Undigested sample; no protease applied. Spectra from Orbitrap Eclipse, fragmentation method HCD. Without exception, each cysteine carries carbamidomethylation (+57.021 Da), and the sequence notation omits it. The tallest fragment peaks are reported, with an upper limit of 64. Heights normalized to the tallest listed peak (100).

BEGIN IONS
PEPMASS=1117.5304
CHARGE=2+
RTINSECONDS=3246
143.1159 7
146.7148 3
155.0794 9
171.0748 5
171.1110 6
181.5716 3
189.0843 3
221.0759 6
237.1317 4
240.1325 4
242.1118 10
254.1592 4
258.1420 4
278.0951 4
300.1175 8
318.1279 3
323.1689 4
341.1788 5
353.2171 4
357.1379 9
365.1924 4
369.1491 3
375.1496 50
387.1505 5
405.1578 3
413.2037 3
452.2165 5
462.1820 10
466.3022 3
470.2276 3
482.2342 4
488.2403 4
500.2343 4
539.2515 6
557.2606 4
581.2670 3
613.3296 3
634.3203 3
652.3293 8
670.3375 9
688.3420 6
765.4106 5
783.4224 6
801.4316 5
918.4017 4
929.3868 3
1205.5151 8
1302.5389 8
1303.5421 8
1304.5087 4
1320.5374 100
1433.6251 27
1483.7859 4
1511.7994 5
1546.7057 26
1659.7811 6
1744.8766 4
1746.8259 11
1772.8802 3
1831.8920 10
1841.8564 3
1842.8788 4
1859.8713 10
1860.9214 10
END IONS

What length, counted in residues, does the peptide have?
21 residues.

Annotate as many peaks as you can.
{"1320.54": "y12", "375.15": "y4", "1433.63": "y13", "1546.71": "y14", "1746.83": "y16", "462.18": "y5", "242.11": "internal SPG", "670.34": "b7-18", "357.14": "y4-18", "155.08": "internal PG", "1303.54": "y12-18 M+1", "300.12": "internal STE-18", "1302.54": "y12-18", "143.12": "a2", "783.42": "b8-18", "688.34": "b7", "221.08": "y2", "1659.78": "y15", "171.11": "b2", "1511.80": "b14", "801.43": "b8", "171.07": "internal ST-18", "341.18": "b4-18", "488.24": "b5", "254.16": "internal PR", "240.13": "b3-18", "258.14": "b3", "557.26": "b6-18", "1842.88": "b17-17", "278.10": "y3", "1744.88": "a16", "318.13": "internal STE", "405.16": "internal STES", "470.23": "b5-18", "189.08": "internal ST", "1772.88": "b16"}

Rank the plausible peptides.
{"GLSTESILIPRQSETCSPGSD": 0.99}

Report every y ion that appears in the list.
y2, y3, y4, y5, y12, y13, y14, y15 and y16.

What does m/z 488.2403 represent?
At m/z 488.2403 the ion is b5, which denotes the first 5 residues (GLSTE), charge 1+.

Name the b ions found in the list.
b2, b3, b5, b7, b8, b14 and b16.

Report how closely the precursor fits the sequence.
The m/z calculates to 1117.5339, so the error is -3.1 ppm.